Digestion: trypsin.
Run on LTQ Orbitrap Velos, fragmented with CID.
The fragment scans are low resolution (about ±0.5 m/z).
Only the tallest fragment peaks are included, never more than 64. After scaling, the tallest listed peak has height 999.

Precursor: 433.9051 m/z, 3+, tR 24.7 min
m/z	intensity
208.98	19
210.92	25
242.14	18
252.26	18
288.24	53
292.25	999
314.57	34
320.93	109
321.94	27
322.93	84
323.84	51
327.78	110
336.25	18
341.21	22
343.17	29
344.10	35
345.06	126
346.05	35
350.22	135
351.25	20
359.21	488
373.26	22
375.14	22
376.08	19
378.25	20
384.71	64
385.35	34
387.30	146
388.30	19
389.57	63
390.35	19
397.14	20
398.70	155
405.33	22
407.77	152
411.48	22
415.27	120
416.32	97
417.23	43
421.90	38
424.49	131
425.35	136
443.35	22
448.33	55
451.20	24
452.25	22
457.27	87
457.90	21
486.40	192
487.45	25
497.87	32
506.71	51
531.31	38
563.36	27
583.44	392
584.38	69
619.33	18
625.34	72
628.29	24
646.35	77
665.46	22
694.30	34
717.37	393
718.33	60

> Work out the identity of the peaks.
- y2, 288.24
- y3, 387.30
- y4, 486.40
- y5, 583.44
- y5^2, 292.25
- y6^2, 327.78
- y7^2, 385.35
- b5, 531.31
- b6, 646.35
- b7, 717.37
- b8^2, 407.77
- b9^2, 457.27
- b11^2, 563.36
- b3-H2O, 341.21
- b6-H2O, 628.29
- b7-H2O^2, 350.22
- b8-H2O^2, 398.70
- b3 or b7^2, 359.21
- y3 iso1, 388.30
- y4 iso1, 487.45
- y5 iso1, 584.38
- b7 iso1, 718.33

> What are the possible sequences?
SRDTADAPVVLR - 99%